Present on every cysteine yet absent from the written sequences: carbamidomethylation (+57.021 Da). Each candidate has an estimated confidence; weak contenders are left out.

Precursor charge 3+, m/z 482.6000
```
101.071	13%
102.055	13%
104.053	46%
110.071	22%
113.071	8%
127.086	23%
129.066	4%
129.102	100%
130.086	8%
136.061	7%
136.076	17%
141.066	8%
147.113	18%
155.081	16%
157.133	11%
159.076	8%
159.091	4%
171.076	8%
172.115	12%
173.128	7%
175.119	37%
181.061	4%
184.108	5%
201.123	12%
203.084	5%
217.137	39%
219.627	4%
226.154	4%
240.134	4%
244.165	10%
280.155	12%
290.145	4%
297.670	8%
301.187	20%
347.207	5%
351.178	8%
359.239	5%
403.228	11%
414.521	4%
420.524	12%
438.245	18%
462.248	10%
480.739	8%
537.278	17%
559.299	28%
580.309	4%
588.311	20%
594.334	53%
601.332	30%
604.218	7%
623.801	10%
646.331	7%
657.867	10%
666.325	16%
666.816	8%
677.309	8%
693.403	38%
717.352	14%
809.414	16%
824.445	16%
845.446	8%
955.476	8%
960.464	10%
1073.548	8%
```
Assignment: MLKLDKENAIDR, 50% or MLKLDKENALDR, 50%
The sequence fits with Ile and with Leu.
Peak assignments, assuming the first:
102.055 E immonium
104.053 M immonium
175.119 y1
217.137 a2
290.145 y2
403.228 y3
480.739 y8^2
537.278 y9^2
588.311 y5
601.332 b5
657.867 y11^2
717.352 y6
845.446 y7
955.476 b8-NH3
960.464 y8
1073.548 y9

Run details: The sample was taken from Homo sapiens. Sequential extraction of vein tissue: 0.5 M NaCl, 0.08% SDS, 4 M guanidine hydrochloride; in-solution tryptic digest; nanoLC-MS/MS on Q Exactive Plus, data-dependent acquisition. The sample: material: saphenous vein tissue; clinical group: varicose vein; extract: 4 M guanidine hydrochloride extract. Peptide fragmentation: HCD.